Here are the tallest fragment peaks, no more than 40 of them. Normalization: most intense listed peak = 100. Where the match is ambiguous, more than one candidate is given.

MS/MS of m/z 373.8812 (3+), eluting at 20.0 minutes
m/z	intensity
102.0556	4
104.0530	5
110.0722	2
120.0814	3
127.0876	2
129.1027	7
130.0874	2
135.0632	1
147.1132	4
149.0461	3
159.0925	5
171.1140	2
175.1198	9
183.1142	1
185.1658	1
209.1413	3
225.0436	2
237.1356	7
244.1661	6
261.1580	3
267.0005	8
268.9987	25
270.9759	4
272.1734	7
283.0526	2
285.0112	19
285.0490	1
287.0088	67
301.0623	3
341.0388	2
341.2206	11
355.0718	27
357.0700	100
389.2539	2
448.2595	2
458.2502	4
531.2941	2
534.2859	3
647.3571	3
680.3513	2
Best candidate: KGYVTMVPPK [0.90]
PTMs: none
Elemental formula: C52H86N12O13S
Calculated mass: 1118.6158 Da
Precursor mass error: +5.3 ppm
Matched intensity: 11%
Backbone bonds with an ion: 5 of 9
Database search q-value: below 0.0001
Source protein: Probable transcriptional regulatory protein HAH1 (YGR021W, P53212)
Protein positions: 165-174
Observed mass: 1118.622 Da
Matched peaks:
147.1132	y1 +K
244.1661	y2 +P
341.2206	y3 +P
171.1140	y3++
448.2595	b4
680.3513	b6 +TM
129.1027	y1-H2O
130.0874	y1-NH3
531.2941	b5-H2O
104.0530	imm(M)

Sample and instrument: The sample analysed here came from Saccharomyces cerevisiae. Sample details: material: mitochondria; genotype: wild type; method: Orbitrap Exploris 480, DDA positive mode. Digestion enzyme: trypsin. Fragmentation: HCD.